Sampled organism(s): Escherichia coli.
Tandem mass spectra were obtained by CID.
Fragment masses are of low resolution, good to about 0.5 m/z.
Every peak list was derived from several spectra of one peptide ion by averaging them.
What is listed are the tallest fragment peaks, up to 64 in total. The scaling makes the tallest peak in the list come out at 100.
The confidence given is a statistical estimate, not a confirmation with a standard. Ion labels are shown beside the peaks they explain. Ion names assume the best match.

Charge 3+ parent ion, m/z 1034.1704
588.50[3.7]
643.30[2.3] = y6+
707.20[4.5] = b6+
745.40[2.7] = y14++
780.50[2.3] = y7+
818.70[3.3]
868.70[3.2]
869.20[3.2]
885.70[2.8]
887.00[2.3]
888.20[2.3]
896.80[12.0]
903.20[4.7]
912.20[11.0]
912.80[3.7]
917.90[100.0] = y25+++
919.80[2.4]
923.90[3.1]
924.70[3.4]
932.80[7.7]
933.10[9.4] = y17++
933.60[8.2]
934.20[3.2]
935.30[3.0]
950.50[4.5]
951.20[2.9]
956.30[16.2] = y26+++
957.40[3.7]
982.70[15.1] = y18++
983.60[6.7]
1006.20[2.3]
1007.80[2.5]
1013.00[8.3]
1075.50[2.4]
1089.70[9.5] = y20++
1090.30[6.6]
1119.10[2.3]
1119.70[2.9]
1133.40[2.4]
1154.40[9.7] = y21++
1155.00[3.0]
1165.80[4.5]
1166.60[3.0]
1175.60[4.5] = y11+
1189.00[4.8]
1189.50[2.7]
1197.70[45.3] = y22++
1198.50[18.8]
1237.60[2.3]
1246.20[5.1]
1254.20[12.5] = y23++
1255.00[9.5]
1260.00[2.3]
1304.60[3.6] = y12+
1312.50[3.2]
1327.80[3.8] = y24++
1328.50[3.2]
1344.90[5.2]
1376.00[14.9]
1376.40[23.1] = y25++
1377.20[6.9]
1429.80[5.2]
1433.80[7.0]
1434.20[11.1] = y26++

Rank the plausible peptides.
SFDPM(+15.99)ISETLVEVM(+15.99)NAEGPQLHTNAIPK
ID confidence: almost certain

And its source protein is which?
Glutathione reductase (gor, P06715), residues 205 to 232.

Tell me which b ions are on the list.
b6.